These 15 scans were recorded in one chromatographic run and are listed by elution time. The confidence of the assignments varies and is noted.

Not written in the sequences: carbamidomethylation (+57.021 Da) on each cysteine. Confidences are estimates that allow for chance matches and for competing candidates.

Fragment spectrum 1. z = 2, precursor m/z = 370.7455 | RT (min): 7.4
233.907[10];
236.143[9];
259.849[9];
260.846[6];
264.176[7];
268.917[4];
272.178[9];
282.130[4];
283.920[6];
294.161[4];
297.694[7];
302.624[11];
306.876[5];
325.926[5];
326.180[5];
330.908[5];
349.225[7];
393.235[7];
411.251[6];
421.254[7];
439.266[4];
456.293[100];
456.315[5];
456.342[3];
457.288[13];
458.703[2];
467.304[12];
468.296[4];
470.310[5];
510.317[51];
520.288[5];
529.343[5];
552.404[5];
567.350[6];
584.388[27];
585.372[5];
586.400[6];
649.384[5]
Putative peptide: GVKPLAR, probability 85%
Modified residues: none; Organism: Brucella abortus; Observed mass: 739.476 Da; Order taken from the database: G1-V2, P4-R7
Assigned peaks: 439.266 y4-NH3, 456.293 y4, 584.388 y5

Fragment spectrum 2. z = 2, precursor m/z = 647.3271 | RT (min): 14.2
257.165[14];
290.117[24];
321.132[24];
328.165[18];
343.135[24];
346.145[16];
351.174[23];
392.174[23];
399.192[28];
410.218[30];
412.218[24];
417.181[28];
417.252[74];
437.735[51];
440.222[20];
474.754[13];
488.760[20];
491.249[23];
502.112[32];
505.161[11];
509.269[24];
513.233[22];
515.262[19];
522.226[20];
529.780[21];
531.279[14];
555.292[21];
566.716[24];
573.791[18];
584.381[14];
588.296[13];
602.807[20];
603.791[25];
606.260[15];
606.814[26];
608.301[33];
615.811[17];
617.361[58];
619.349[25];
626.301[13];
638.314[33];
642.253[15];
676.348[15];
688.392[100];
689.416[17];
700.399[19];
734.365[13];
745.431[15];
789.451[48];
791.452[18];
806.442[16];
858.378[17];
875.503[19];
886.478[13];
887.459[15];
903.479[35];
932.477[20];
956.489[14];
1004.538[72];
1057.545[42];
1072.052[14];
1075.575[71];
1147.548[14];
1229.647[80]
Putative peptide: AM(ox)ATNTALSAAQK, probability 99%
Modified residues: oxidation on M2; Organism: Brucella abortus; Observed mass: 1292.640 Da; Order taken from the database: A1-M2, L8-S9, A10-Q12
Assigned peaks: 290.117 b3, 417.252 y4, 529.780 y11-NH3²⁺, 602.807 y12-H2O²⁺, 606.260 b6, 617.361 y6, 638.314 parent-H2O²⁺, 688.392 y7, 789.451 y8, 886.478 y9-NH3, 903.479 y9, 1004.538 y10, 1057.545 y11-H2O, 1075.575 y11, 1147.548 b12

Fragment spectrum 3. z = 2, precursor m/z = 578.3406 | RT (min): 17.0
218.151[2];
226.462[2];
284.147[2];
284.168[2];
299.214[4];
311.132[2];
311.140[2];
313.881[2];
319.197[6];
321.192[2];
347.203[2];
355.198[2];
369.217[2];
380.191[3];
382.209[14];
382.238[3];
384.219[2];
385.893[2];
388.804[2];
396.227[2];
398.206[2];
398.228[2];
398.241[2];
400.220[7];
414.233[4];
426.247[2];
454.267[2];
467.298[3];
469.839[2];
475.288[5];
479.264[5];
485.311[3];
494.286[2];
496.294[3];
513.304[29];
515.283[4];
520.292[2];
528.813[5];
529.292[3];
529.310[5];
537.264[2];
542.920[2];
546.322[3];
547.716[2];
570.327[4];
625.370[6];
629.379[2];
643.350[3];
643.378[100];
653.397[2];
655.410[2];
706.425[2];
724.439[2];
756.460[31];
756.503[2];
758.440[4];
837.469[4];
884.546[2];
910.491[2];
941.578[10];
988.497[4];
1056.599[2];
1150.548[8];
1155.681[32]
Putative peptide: VDGKLPAGVTAK, probability 99%
Modified residues: none; Organism: Brucella abortus; Observed mass: 1154.667 Da; Order taken from the database: G8-V9, A11-K12
Assigned peaks: 218.151 y2, 319.197 y3, 382.209 b4-H2O, 400.220 b4, 414.233 internal-DGKL, 475.288 y5, 485.311 a5, 513.304 b5, 520.292 y11-NH3²⁺, 528.813 y11²⁺, 529.292 y6-NH3, 529.310 y11²⁺ iso1, 546.322 y6, 625.370 y7-H2O, 643.378 y7, 756.460 y8, 837.469 b9, 884.546 y9, 941.578 y10, 1056.599 y11

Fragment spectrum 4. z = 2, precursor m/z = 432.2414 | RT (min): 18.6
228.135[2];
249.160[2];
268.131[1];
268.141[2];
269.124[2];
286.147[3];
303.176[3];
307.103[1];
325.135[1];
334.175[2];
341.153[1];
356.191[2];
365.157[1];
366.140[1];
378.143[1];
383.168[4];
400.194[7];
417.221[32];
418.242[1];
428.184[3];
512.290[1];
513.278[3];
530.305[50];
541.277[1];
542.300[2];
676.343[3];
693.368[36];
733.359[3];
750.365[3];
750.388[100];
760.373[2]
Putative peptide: IGGYQGLR, probability 90%
Modified residues: none; Organism: Brucella abortus; Observed mass: 862.468 Da; Order taken from the database: Y4-R8
Assigned peaks: 228.135 b3, 676.343 y6-NH3, 693.368 y6, 733.359 y7-NH3, 750.388 y7

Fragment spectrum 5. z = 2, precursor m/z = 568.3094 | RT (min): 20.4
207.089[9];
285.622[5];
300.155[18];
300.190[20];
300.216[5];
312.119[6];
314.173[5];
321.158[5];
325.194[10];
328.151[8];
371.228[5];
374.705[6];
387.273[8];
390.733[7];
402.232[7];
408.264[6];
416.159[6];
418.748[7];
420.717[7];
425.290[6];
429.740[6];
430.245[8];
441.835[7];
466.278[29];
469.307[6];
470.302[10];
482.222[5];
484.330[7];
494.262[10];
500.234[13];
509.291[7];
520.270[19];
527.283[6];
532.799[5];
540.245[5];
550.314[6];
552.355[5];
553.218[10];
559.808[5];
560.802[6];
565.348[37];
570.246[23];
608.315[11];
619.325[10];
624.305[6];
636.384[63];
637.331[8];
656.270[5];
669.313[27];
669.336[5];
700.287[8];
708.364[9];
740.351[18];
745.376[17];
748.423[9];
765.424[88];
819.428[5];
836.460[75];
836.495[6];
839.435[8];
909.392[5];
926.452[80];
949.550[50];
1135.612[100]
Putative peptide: ADLAEAVYRK, probability 99%
Modified residues: none; Organism: Brucella abortus; Observed mass: 1134.604 Da; Order taken from the database: Y8-K10
Assigned peaks: 300.155 b3, 314.173 internal-LAE, 374.705 y6-NH3²⁺, 466.278 y3, 482.222 b5-H2O, 500.234 b5, 532.799 y9²⁺, 565.348 y4, 636.384 y5, 765.424 y6, 819.428 y7-NH3, 836.460 y7, 949.550 y8, 1135.612 parent

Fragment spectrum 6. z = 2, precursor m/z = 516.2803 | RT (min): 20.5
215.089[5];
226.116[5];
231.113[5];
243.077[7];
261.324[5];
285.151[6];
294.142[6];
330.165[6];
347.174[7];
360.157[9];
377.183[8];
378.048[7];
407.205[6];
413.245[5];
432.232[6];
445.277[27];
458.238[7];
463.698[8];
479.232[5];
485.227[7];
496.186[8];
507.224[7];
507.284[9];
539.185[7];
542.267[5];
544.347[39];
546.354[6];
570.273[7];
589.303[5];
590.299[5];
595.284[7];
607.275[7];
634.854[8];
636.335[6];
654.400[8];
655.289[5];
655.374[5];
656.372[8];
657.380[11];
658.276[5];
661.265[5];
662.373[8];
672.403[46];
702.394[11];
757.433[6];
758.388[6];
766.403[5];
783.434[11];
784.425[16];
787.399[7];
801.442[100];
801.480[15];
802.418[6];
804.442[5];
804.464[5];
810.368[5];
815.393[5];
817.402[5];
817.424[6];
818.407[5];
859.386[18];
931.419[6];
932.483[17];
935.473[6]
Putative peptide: VMEQVGAGIK, probability 99%
Modified residues: none; Organism: Brucella abortus; Observed mass: 1030.546 Da; Order taken from the database: G6-K10
Assigned peaks: 231.113 b2, 360.157 b3, 445.277 y5, 458.238 y9-NH3²⁺, 544.347 y6, 655.374 y7-NH3, 672.403 y7, 783.434 y8-H2O, 784.425 y8-NH3, 801.442 y8, 932.483 y9

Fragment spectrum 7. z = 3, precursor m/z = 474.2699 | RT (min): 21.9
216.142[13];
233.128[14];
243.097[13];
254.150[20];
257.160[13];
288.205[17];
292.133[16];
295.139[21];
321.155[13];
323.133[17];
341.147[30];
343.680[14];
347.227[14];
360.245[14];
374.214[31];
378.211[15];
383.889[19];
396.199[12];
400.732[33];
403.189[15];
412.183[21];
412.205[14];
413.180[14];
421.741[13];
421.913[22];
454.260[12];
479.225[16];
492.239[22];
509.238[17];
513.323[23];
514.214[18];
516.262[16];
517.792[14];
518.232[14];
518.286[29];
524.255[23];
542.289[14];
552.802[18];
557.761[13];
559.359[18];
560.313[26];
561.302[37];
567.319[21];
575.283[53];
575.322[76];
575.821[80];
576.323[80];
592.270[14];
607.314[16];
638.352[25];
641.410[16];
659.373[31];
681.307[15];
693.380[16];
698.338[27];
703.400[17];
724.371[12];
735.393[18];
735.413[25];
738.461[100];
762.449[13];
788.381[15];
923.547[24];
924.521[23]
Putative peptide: ASLPENAPKPAGLR, probability 90%
Modified residues: none; Organism: Brucella abortus; Observed mass: 1419.788 Da; Order taken from the database: A1-L3, P4-E5, N6-A7, P10-G12, L13-R14
Assigned peaks: 254.150 b3-H2O, 257.160 y5²⁺, 288.205 y2, 323.133 internal-PEN-H2O, 341.147 internal-PEN, 412.183 internal-PENA, 509.238 internal-PENAP, 513.323 y5, 517.792 y10-H2O²⁺, 518.286 y10-NH3²⁺, 575.322 y11²⁺, 575.821 y11²⁺ iso1, 576.323 y11²⁺ iso2, 641.410 y6, 738.461 y7, 923.547 y9

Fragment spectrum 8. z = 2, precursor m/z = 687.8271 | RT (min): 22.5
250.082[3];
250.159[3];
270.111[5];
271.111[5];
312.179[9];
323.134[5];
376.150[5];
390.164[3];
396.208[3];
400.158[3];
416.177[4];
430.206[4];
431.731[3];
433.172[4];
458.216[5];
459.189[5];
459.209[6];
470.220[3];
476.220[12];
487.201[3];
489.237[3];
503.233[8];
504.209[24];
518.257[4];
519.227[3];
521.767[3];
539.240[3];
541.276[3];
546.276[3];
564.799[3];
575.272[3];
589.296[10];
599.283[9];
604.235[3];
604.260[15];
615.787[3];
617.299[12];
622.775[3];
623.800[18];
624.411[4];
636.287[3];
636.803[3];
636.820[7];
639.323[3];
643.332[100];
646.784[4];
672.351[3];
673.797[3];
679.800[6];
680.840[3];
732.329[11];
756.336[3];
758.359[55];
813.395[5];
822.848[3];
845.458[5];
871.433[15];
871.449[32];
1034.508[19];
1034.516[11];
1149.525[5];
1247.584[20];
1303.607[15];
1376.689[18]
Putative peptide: AGPDYIDPAYHR, probability 99%
Modified residues: none; Organism: Brucella abortus; Observed mass: 1373.640 Da; Order taken from the database: A9-Y10, H11-R12
Assigned peaks: 270.111 internal-GPD, 312.179 y2, 323.134 b4-H2O, 376.150 internal-PDY, 433.172 internal-GPDY, 458.216 y3-NH3, 489.237 internal-PDYI, 504.209 b5, 546.276 y4, 575.272 y9²⁺, 589.296 a6, 599.283 b6-H2O, 604.260 internal-PDYID, 617.299 b6, 623.800 y10²⁺, 643.332 y5, 732.329 b7, 758.359 y6, 871.449 y7, 1034.508 y8, 1149.525 y9, 1303.607 y11

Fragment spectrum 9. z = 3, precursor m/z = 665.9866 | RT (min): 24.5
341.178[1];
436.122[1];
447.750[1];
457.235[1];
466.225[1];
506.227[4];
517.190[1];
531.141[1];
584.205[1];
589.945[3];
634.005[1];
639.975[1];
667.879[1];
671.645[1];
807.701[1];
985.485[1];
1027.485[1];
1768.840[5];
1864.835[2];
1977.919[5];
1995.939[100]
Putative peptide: IDGISDLRDESDREGYR, probability 60%
Observed mass: 1994.938 Da
Assigned peaks: 506.227 y8²⁺, 589.945 y15³⁺, 985.485 b9, 1864.835 y16-H2O, 1995.939 parent

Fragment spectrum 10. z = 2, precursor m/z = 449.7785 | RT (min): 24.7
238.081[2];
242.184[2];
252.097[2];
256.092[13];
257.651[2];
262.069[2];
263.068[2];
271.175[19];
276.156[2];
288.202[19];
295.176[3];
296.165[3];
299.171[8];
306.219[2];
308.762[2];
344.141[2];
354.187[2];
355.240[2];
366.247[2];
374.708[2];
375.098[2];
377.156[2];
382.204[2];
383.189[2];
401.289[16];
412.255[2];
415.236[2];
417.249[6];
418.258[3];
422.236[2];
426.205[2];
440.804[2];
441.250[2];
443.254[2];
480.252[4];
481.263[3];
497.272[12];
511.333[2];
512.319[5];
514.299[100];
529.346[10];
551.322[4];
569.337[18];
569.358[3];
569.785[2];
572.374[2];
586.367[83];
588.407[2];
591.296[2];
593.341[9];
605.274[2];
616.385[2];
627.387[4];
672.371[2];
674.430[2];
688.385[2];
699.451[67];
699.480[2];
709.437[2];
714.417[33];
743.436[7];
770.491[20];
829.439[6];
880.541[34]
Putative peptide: QAIGQIIR, probability 99%
Modified residues: none; Organism: Brucella abortus; Observed mass: 897.542 Da; Order taken from the database: I7-R8
Assigned peaks: 271.175 y2-NH3, 288.202 y2, 295.176 b3-H2O, 296.165 b3-NH3, 299.171 internal-IGQ, 401.289 y3, 412.255 internal-IGQI, 480.252 b5-H2O, 511.333 y4-H2O, 512.319 y4-NH3, 529.346 y4, 569.337 y5-NH3, 586.367 y5, 593.341 b6-H2O, 699.451 y6, 770.491 y7
Probable co-eluting peptide: ADSIPELR (2+, m/z 450.74): 417.249 y3, 514.299 y4, 627.387 y5, 714.417 y6, 829.439 y7

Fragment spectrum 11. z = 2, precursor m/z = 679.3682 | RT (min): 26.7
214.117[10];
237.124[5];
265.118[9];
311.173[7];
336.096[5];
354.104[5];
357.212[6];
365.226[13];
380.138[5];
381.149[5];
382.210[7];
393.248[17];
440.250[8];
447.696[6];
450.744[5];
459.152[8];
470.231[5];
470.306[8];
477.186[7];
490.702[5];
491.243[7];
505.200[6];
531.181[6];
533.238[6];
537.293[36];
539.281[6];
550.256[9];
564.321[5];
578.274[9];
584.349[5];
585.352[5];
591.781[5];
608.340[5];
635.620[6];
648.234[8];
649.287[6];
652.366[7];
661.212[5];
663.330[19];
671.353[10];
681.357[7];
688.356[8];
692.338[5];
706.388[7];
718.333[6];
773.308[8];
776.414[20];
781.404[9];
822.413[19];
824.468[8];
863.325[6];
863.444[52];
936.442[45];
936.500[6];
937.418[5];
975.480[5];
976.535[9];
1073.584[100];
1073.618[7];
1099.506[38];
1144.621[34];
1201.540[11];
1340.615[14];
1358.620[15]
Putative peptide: AAAAPLSIATSEQK, probability 99%
Modified residues: none; Organism: Brucella abortus; Observed mass: 1356.722 Da; Order taken from the database: A9-T10, S11-K14
Assigned peaks: 214.117 b3, 311.173 internal-AAAP, 382.210 b5, 491.243 y4, 537.293 y10²⁺, 564.321 b7-H2O, 608.340 y12²⁺, 663.330 y6, 776.414 y7, 863.444 y8, 936.500 b11-H2O, 976.535 y9, 1073.584 y10, 1144.621 y11

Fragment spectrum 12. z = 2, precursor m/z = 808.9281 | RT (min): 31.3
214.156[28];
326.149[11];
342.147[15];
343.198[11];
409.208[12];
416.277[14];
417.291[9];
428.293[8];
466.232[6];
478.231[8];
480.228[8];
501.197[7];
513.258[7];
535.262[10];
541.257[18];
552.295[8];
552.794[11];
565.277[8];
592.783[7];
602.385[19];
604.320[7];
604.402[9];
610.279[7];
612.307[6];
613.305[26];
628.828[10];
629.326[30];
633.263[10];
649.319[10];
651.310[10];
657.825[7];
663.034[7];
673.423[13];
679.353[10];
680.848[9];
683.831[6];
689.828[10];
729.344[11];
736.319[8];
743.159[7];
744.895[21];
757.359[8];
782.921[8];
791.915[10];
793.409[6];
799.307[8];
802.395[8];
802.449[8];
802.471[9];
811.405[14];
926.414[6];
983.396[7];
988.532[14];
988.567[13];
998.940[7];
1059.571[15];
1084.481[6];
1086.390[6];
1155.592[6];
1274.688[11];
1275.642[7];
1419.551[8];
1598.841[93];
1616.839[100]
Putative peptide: QITTNAGEEASVIVGK, probability 90%
Modified residues: none; Organism: Brucella abortus; Observed mass: 1615.842 Da; Order taken from the database: I2-T3, T4-N5, G7-E8, S11-K16
Assigned peaks: 214.156 a2, 343.198 b3, 541.257 b5-NH3, 602.385 y6, 612.307 b6-NH3, 628.828 y13-H2O²⁺, 629.326 b6, 673.423 y7, 679.353 y14-H2O²⁺, 744.895 y15²⁺, 802.471 y8, 926.414 b9-H2O, 988.532 y10, 1059.571 y11, 1084.481 b11-H2O, 1155.592 y12-H2O

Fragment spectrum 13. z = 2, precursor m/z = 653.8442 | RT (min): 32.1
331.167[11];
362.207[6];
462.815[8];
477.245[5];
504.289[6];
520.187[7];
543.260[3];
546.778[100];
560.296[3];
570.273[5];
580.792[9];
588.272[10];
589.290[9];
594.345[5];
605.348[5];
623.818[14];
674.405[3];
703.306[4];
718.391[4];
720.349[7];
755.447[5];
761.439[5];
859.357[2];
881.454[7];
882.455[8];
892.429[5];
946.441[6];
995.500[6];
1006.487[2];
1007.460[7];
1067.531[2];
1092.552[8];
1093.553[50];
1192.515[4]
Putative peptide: TIPNYNVMGVAK, probability 90%
Modified residues: none; Organism: Brucella abortus; Observed mass: 1305.674 Da; Order taken from the database: T1-I2, N6-K12
Assigned peaks: 546.778 y10²⁺, 718.391 y7, 881.454 y8, 995.500 y9, 1092.552 y10

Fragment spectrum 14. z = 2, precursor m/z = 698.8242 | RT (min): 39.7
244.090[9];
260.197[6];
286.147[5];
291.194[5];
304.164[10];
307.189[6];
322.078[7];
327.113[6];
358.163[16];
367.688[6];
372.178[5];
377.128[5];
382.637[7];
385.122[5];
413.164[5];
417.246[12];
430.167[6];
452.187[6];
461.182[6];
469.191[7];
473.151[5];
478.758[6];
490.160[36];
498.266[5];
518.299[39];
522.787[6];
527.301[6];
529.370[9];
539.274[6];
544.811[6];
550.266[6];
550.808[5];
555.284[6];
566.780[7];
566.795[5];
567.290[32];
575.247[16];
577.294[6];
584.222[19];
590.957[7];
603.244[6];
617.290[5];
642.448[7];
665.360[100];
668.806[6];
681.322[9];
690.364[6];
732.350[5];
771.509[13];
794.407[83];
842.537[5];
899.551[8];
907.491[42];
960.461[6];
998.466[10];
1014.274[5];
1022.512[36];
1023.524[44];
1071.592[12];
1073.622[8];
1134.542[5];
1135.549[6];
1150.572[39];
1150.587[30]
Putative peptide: DMQDLEFTIER, probability 99%
Modified residues: none; Organism: Brucella abortus; Observed mass: 1395.634 Da; Order taken from the database: D1-M2, E10-R11
Assigned peaks: 244.090 internal-QD, 286.147 y2-H2O, 304.164 y2, 358.163 internal-DLE, 417.246 y3, 490.160 b4, 518.299 y4, 566.780 y9-H2O²⁺, 575.247 a5, 603.244 b5, 665.360 y5, 794.407 y6, 907.491 y7, 1022.512 y8, 1023.524 y8 iso1, 1150.572 y9

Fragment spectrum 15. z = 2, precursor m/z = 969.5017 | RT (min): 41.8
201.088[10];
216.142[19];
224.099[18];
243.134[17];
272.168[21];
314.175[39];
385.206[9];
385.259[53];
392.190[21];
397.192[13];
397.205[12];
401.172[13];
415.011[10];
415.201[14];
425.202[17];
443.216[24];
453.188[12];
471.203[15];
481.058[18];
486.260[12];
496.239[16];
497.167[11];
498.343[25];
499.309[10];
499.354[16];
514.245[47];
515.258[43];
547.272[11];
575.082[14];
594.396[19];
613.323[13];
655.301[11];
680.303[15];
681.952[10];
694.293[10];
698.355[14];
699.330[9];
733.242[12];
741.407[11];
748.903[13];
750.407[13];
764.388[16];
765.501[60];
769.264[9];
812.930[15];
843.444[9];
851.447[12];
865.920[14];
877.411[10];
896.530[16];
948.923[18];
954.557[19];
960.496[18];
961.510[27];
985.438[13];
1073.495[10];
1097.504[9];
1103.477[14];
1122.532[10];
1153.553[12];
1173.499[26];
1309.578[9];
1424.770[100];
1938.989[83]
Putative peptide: AELEAPSGTEGMPGIIIPR, probability 99%
Modified residues: none; Organism: Brucella abortus; Observed mass: 1936.989 Da; Order taken from the database: A1-E2, P6-E10, P13-I15, P18-R19
Assigned peaks: 201.088 b2, 243.134 internal-EL, 272.168 y2, 314.175 b3, 385.259 y3, 425.202 b4-H2O, 443.216 b4, 486.260 a5, 496.239 b5-H2O, 498.343 y4, 514.245 b5, 594.396 y5-NH3, 765.501 y7, 812.930 y16²⁺, 896.530 y8, 960.496 parent-H2O²⁺, 985.438 b10, 1173.499 b12, 1309.578 b14-H2O, 1424.770 y14

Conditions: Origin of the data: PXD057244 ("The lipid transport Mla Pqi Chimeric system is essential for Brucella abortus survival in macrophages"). Species of origin: Brucella abortus. The sample: material: cell lysate; extract: Strep-tag affinity pull-down of MpcA (MagStrep XT beads). For digestion, trypsin was used. Source instrument: timsTOF Pro.